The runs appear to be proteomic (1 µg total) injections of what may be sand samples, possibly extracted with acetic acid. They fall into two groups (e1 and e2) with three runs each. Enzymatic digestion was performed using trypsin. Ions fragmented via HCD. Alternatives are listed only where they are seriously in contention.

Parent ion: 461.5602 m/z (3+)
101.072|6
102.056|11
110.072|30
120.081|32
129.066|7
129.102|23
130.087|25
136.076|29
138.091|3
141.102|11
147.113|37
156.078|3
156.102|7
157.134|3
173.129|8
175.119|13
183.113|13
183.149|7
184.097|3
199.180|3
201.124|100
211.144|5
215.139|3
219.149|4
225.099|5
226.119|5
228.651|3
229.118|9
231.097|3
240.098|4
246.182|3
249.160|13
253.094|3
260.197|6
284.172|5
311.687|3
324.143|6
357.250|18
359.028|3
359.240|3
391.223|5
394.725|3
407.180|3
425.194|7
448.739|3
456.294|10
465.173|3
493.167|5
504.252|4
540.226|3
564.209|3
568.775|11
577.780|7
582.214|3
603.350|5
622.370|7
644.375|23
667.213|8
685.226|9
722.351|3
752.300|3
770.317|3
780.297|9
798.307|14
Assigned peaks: 147.11 -> y1, 260.20 -> y2, 357.25 -> y3, 644.38 -> y6, 391.22 -> y7++, 448.74 -> y8++, 577.78 -> y10++, 229.12 -> b2, 129.10 -> y1-H2O, 130.09 -> y1-NH3, 504.25 -> y9-H2O++, 568.78 -> y10-H2O++, 201.12 -> a2, 183.15 -> internal IP-CO, 211.14 -> internal IP, 225.10 -> internal DH-CO, 253.09 -> internal DH, 425.19 -> internal HACI, 102.06 -> immonium E, 110.07 -> immonium H
Putative peptide: DLEEDHACIPLK (likely); alternatively DLEEDHACIPIK (long shot)
Leucine and isoleucine cannot be told apart here.
Observed mass: 1381.659 Da